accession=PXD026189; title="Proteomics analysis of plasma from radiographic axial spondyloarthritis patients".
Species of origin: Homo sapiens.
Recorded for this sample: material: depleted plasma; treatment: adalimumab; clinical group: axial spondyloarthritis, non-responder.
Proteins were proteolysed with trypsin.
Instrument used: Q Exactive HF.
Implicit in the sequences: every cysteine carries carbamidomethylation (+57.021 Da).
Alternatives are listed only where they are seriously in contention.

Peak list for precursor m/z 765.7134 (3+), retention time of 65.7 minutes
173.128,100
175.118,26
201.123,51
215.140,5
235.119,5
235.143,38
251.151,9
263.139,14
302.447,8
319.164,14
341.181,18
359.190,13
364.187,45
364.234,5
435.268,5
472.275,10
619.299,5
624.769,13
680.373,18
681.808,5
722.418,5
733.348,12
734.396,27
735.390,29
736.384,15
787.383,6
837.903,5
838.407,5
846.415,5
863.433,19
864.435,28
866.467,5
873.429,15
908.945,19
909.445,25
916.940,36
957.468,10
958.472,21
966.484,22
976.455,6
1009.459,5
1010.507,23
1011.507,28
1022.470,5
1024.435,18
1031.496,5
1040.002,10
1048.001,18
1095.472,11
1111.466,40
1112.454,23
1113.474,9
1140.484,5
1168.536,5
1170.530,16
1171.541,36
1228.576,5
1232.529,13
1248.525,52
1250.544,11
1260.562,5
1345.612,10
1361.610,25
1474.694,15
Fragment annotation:
m/z 173.128: a2
m/z 175.118: y1
m/z 201.123: b2
m/z 235.143: internal YV-CO
m/z 251.151: internal LH
m/z 263.139: internal YV
m/z 359.190: internal VSAT
m/z 364.187: b3
m/z 364.234: internal ILH
m/z 624.769: y11++
m/z 787.383: y14++
m/z 837.903: y15++
m/z 838.407: b16-H2O++
m/z 873.429: y16++
m/z 916.940: y17++
m/z 957.468: y18-H2O++
m/z 966.484: y18++
m/z 1024.435: y9
m/z 1048.001: y19++
m/z 1111.466: y10
m/z 1248.525: y11
m/z 1361.610: y12
m/z 1474.694: y13
What it could be:
1. SLYVSATVILHSGSDM(+31.99)VQAER [85%]
2. anything else [15%]
Mods: dioxidation on M16
Elemental formula: C97H159N27O35S
Monoisotopic mass: 2294.1213 Da
Explained intensity: 52%
Bond coverage: 12 of 20
Source protein: Complement C3 (C3, P01024)
Species: Homo sapiens
Measured neutral mass: 2294.118 Da
Order taken from the database: S1-L2, G13-E20